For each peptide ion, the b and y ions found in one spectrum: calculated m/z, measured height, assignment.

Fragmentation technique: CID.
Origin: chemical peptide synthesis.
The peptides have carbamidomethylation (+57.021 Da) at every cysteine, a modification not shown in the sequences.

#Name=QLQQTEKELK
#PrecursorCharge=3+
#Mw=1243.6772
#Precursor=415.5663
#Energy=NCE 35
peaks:
147.113/4 = y_1
195.123/2 = y_3++
242.150/14 = b_2
259.171/7 = y_4++
260.197/100 = y_2
323.692/4 = y_5++
370.208/2 = b_3
374.216/47 = y_6++
389.239/3 = y_3
438.245/89 = y_7++
493.251/28 = b_8++
498.267/1 = b_4
502.275/65 = y_8++
517.334/5 = y_4
549.793/14 = b_9++
558.817/7 = y_9++
599.315/1 = b_5
646.377/3 = y_5
728.357/1 = b_6
747.425/1 = y_6
856.452/1 = b_7
875.483/1 = y_7
985.495/1 = b_8

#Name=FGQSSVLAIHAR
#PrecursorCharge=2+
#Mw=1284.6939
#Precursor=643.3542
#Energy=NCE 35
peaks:
205.097/3 = b_2
246.156/11 = y_2
333.156/13 = b_3
340.714/1 = y_6++
383.215/73 = y_3
390.248/1 = y_7++
420.188/8 = b_4
433.764/1 = y_8++
477.280/4 = y_9++
496.299/63 = y_4
507.220/6 = b_5
541.309/14 = y_10++
556.298/1 = b_11++
567.336/78 = y_5
569.820/16 = y_11++
606.288/9 = b_6
680.420/100 = y_6
719.372/10 = b_7
779.489/46 = y_7
790.409/14 = b_8
866.521/40 = y_8
903.493/15 = b_9
953.553/45 = y_9
1040.552/18 = b_10
1081.611/2 = y_10
1111.589/8 = b_11
1138.633/2 = y_11

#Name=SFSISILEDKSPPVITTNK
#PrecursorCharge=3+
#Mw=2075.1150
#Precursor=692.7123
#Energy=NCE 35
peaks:
235.108/6 = b_2
261.156/1 = y_2
322.140/1 = b_3
338.205/1 = y_6++
362.203/1 = y_3
386.732/2 = y_7++
435.224/51 = b_4
435.258/51 = y_8++
463.251/3 = y_4
478.774/4 = y_9++
522.256/1 = b_5
542.822/2 = y_10++
560.798/1 = b_10++
576.335/4 = y_5
600.335/6 = y_11++
604.314/7 = b_11++
635.340/3 = b_6
652.840/14 = b_12++
664.856/6 = y_12++
675.404/4 = y_6
721.398/9 = y_13++
748.424/1 = b_7
750.901/1 = b_14++
772.456/16 = y_7
777.940/6 = y_14++
807.443/4 = b_15++
821.457/26 = y_15++
869.509/10 = y_8
877.999/12 = y_16++
908.491/1 = b_17++
921.515/100 = y_17++
956.541/4 = y_9
965.512/1 = b_18++
992.494/1 = b_9
995.049/1 = y_18++
1084.636/1 = y_10
1120.589/2 = b_10
1199.663/1 = y_11
1207.620/19 = b_11
1304.673/1 = b_12
1328.706/1 = y_12
1500.794/1 = b_14

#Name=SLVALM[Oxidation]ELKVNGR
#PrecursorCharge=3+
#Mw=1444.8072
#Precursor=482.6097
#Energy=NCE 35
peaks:
175.119/1 = y_1
201.123/12 = b_2
223.130/1 = y_4++
232.140/1 = y_2
287.177/1 = y_5++
300.192/5 = b_3
343.719/1 = y_6++
346.183/1 = y_3
371.229/2 = b_4
408.240/2 = y_7++
445.252/1 = y_4
501.289/1 = b_9++
538.300/10 = y_9++
573.819/39 = y_10++
607.844/1 = b_11++
623.353/100 = y_11++
631.348/1 = b_6
636.355/1 = b_12++
679.895/1 = y_12++
686.431/1 = y_6
760.391/1 = b_7
815.473/1 = y_7
873.475/1 = b_8
1001.570/1 = b_9
1100.638/1 = b_10

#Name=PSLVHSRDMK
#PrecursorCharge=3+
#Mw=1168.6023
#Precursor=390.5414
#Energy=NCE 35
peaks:
147.113/5 = y_1
185.092/4 = b_2
197.094/1 = y_3++
267.655/2 = b_5++
275.144/1 = y_4++
278.153/50 = y_2
298.176/3 = b_3
311.171/1 = b_6++
393.180/1 = y_3
397.245/2 = b_4
436.724/4 = y_7++
446.735/100 = b_8++
493.266/20 = y_8++
512.256/7 = b_9++
534.303/2 = b_5
536.782/34 = y_9++
549.281/1 = y_4
621.336/1 = b_6
636.313/1 = y_5
773.372/1 = y_6
777.437/1 = b_7
872.441/1 = y_7
892.464/1 = b_8

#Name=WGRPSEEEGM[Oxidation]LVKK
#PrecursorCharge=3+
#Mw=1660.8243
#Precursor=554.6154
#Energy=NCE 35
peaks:
200.608/5 = b_3++
244.108/23 = b_2
244.184/23 = y_4++
249.135/11 = b_4++
275.208/31 = y_2
317.701/13 = y_5++
346.212/55 = y_6++
357.172/13 = b_6++
374.276/47 = y_3
400.209/31 = b_3
410.733/65 = y_7++
421.693/26 = b_7++
475.255/82 = y_8++
486.215/68 = b_8++
487.360/100 = y_4
497.262/58 = b_4
583.292/11 = y_10++
584.294/11 = b_5
588.243/45 = b_10++
631.818/42 = y_11++
634.396/33 = y_5
644.785/40 = b_11++
691.417/79 = y_6
694.319/51 = b_12++
713.337/56 = b_6
738.380/93 = y_13++
758.367/41 = b_13++
820.460/30 = y_7
842.379/51 = b_7
949.502/12 = y_8
971.422/20 = b_8
1175.479/3 = b_10
1288.563/2 = b_11
1387.631/7 = b_12

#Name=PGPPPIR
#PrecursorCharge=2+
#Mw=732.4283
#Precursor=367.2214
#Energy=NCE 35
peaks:
155.081/8 = b_2
175.119/2 = y_1
241.658/4 = y_4++
252.134/3 = b_3
288.203/1 = y_2
290.184/100 = y_5++
318.695/2 = y_6++
349.187/2 = b_4
385.256/4 = y_3
446.240/1 = b_5
482.309/17 = y_4
559.324/2 = b_6
579.361/14 = y_5
636.383/15 = y_6

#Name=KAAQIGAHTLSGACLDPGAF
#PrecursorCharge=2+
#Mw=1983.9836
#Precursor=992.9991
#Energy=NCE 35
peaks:
294.145/1 = y_3
391.198/41 = y_4
399.235/1 = b_4
496.288/1 = b_10++
506.225/5 = y_5
512.319/2 = b_5
539.804/1 = b_11++
568.315/1 = b_12++
569.341/1 = b_6
619.309/1 = y_6
640.378/4 = b_7
673.314/1 = y_13++
683.848/2 = b_14++
737.343/1 = y_15++
740.390/4 = b_15++
777.437/7 = b_8
779.339/5 = y_7
797.904/55 = b_16++
846.430/3 = b_17++
850.376/1 = y_8
857.914/1 = y_17++
874.941/9 = b_18++
878.484/5 = b_9
893.433/1 = y_18++
907.398/2 = y_9
910.460/69 = b_19++
928.952/1 = y_19++
994.430/1 = y_10
1078.600/8 = b_11
1107.514/2 = y_11
1135.622/3 = b_12
1206.659/14 = b_13
1208.562/3 = y_12
1345.620/4 = y_13
1366.690/4 = b_14
1416.658/1 = y_14
1473.679/4 = y_15
1479.774/14 = b_15
1586.763/2 = y_16
1594.801/100 = b_16
1691.853/1 = b_17
1714.822/1 = y_17
1748.875/1 = b_18
1785.859/1 = y_18
1856.896/1 = y_19

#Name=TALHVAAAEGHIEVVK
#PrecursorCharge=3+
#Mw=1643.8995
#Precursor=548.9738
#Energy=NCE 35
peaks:
173.092/9 = b_2
173.128/9 = y_3++
212.121/2 = b_4++
246.181/5 = y_2
286.176/4 = b_3
294.192/2 = y_5++
297.174/2 = b_6++
345.250/8 = y_3
362.721/14 = y_6++
368.211/3 = b_8++
391.232/42 = y_7++
423.235/23 = b_4
455.753/13 = y_8++
461.243/8 = b_10++
474.292/16 = y_4
522.303/23 = b_5
526.790/22 = y_10++
529.773/16 = b_11++
562.309/40 = y_11++
586.315/9 = b_12++
587.376/22 = y_5
593.341/9 = b_6
611.843/79 = y_12++
650.836/58 = b_13++
664.378/14 = b_7
680.373/100 = y_13++
700.370/49 = b_14++
724.435/12 = y_6
735.415/24 = b_8
736.915/59 = y_14++
749.904/38 = b_15++
772.433/8 = y_15++
781.457/20 = y_7
864.457/16 = b_9
910.499/7 = y_8
921.479/8 = b_10
981.536/4 = y_9
1052.573/3 = y_10
1058.538/1 = b_11
1123.611/9 = y_11
1222.679/3 = y_12
1399.733/1 = b_14

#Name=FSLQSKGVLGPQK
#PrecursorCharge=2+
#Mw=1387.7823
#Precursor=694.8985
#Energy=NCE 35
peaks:
235.108/5 = b_2
275.171/2 = y_2
321.203/1 = y_6++
346.192/1 = b_6++
348.192/3 = b_3
372.224/27 = y_3
424.237/1 = b_8++
429.246/89 = y_4
457.277/3 = y_9++
476.250/12 = b_4
521.306/11 = y_10++
542.330/70 = y_5
557.816/2 = b_11++
563.282/10 = b_5
577.848/66 = y_11++
621.364/42 = y_12++
621.846/42 = b_12++
641.398/13 = y_6
691.377/1 = b_6
698.420/8 = y_7
748.399/6 = b_7
826.515/39 = y_8
847.467/34 = b_8
913.547/100 = y_9
960.551/58 = b_9
1017.573/22 = b_10
1041.605/22 = y_10
1114.625/3 = b_11
1154.689/7 = y_11
1241.721/4 = y_12
1242.684/13 = b_12

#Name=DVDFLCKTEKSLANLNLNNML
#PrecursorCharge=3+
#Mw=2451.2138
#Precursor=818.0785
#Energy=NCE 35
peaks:
263.142/2 = y_2
330.130/2 = b_3
377.185/2 = y_3
439.707/3 = b_7++
477.198/2 = b_4
490.231/2 = b_8++
491.228/4 = y_4
554.753/3 = b_9++
590.282/8 = b_5
604.312/6 = y_5
618.800/3 = b_10++
662.316/6 = b_11++
672.869/7 = y_12++
718.355/22 = y_6
737.390/13 = y_13++
750.313/10 = b_6
754.377/25 = b_13++
787.914/6 = y_14++
811.398/1 = b_14++
831.439/7 = y_7
851.961/3 = y_15++
867.940/20 = b_15++
878.408/3 = b_7
924.962/32 = b_16++
931.977/8 = y_16++
945.482/10 = y_8
979.455/6 = b_8
981.504/22 = b_17++
988.519/9 = y_17++
1016.519/7 = y_9
1038.525/32 = b_18++
1062.053/4 = y_18++
1095.547/100 = b_19++
1108.498/6 = b_9
1119.567/14 = y_19++
1129.603/2 = y_10
1161.067/14 = b_20++
1169.101/2 = y_20++
1216.635/3 = y_11
1236.593/3 = b_10
1323.625/1 = b_11
1344.730/1 = y_12
1436.709/1 = b_12
1473.773/1 = y_13
1507.746/1 = b_13
1574.821/1 = y_14
1734.873/1 = b_15